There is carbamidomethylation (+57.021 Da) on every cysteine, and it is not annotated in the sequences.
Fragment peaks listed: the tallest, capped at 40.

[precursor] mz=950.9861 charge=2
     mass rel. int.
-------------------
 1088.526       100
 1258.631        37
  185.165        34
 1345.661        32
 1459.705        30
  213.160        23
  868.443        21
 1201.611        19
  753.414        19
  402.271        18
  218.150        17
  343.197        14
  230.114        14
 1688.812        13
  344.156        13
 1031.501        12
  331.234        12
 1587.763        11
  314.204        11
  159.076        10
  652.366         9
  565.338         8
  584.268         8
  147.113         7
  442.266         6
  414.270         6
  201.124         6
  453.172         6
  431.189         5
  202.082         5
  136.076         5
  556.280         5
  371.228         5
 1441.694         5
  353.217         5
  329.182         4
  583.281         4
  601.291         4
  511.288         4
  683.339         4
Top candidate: LVTGANSGIGYDTSYALAK
Match probability: 99%
Mods: none
Molecular formula: C84H133N21O29
Calculated mass: 1899.9578 Da
Precursor error: -0.1 ppm
Share of listed intensity explained: 91%
Protein match: Short chain dehydrogenase (BJF96_g10302, A0AA45AH17)
Protein positions: 9-27
Protein's organism: Verticillium dahliae
Peptide ends: one end was not made by the enzyme
Peaks accounted for:
| m/z | ion |
|---|---|
| 1088.526 | y10 |
| 1258.631 | y12 |
| 185.165 | a2 |
| 1345.661 | y13 |
| 1459.705 | y14 |
| 213.160 | b2 |
| 868.443 | y8 |
| 1201.611 | y11 |
| 753.414 | y7 |
| 402.271 | y4 |
| 218.150 | y2 |
| 230.114 | int. TGA |
| 1688.812 | y17 |
| 344.156 | int. TGAN |
| 1031.501 | y9 |
| 331.234 | y3 |
| 1587.763 | y16 |
| 314.204 | b3 |
| 159.076 | int. TG |
| 652.366 | y6 |
| 565.338 | y5 |
| 147.113 | y1 |
| 442.266 | b5 |
| 414.270 | a5 |
| 201.124 | y2-NH3 |
| 202.082 | int. NS |
| 136.076 | immonium Y |
| 371.228 | b4 |
| 1441.694 | y14-H2O |
| 353.217 | b4-H2O |
| 329.182 | int. VTGA |
| 683.339 | b8-NH3 |

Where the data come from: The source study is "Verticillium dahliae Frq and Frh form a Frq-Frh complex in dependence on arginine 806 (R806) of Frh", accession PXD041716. The sample comes from Verticillium dahliae JR2. Conditions of this sample: strain: JR2; material: mycelium; medium: simulated xylem medium; time: 2 days; extract: GFP pull-down eluate. Digestion: trypsin. Instrument: Q Exactive HF. Where isotope peaks gave a fragment's charge, it was converted to its singly charged m/z.